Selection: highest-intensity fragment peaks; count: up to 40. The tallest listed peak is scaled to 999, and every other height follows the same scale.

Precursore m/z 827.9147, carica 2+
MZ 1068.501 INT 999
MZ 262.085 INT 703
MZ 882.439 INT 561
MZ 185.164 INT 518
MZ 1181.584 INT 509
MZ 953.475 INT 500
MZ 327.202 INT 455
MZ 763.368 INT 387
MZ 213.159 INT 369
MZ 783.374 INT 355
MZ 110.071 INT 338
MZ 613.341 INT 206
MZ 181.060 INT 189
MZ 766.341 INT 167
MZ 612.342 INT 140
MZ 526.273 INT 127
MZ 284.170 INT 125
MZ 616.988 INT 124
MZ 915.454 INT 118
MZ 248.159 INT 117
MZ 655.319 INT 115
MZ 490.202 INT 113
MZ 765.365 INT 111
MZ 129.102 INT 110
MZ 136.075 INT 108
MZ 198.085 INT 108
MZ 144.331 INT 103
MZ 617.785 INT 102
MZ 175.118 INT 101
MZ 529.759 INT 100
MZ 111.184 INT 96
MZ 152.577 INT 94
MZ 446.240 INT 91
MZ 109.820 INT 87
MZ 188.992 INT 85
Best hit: LVNM(ox)LDAVQENQHK
Match confidence: high, 99%
Other possibilities: none found
Bonds covered: 10 of 13 | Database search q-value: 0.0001
Assigned peaks: 110.071 imm. H, 129.102 y(1)-H2O, 185.164 a(2), 213.159 b(2), 262.085 internal-NM(ox), 284.170 y(2), 327.202 b(3), 526.273 y(4), 655.319 y(5), 765.365 y(6)-H2O, 766.341 y(6)-NH3, 783.374 y(6), 882.439 y(7), 953.475 y(8), 1068.501 y(9), 1181.584 y(10)

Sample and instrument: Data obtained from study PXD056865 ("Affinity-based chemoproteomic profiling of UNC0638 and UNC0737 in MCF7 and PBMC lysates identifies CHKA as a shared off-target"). This sample is of Homo sapiens origin. Recorded for this sample: strain: peripheral blood mononuclear cells; material: whole cell lysate; extract: affinity pull-down on immobilised UNC0965 (biotinylated UNC0638). For digestion, trypsin was used. Source instrument: Q Exactive. Fragments with a clear isotope pattern were recalculated as singly charged ions.